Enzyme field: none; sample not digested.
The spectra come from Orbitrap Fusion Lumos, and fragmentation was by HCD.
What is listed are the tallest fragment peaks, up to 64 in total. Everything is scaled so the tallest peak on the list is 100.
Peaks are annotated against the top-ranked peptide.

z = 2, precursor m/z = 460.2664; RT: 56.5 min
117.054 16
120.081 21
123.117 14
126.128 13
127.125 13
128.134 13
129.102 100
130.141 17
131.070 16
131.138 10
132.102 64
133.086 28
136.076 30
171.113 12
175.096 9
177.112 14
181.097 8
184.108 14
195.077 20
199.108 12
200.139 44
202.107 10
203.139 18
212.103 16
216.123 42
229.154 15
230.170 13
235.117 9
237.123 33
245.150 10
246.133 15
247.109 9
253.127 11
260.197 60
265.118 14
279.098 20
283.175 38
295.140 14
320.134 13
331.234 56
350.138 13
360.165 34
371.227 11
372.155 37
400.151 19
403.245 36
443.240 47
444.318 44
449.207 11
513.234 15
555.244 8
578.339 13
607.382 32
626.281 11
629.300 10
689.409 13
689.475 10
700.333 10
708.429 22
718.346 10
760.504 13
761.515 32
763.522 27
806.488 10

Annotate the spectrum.
132.10 y1, 136.08 immonium Y, 184.11 a2, 195.08 b2-17, 212.10 b2, 260.20 y2, 295.14 b3-18, 331.23 y3, 403.25 y7(2+), 444.32 y4, 607.38 y5, 708.43 y6

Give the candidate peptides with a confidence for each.
1. NPTYLAKL 99%

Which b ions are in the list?
b2.

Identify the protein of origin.
Ras GTPase-activating-like protein IQGAP1 (IQGAP1, P46940), residues 982 to 989.

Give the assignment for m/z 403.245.
The peak at m/z 403.245 is assigned to y7(2+), which represents the last 7 residues (PTYLAKL), charge 2+.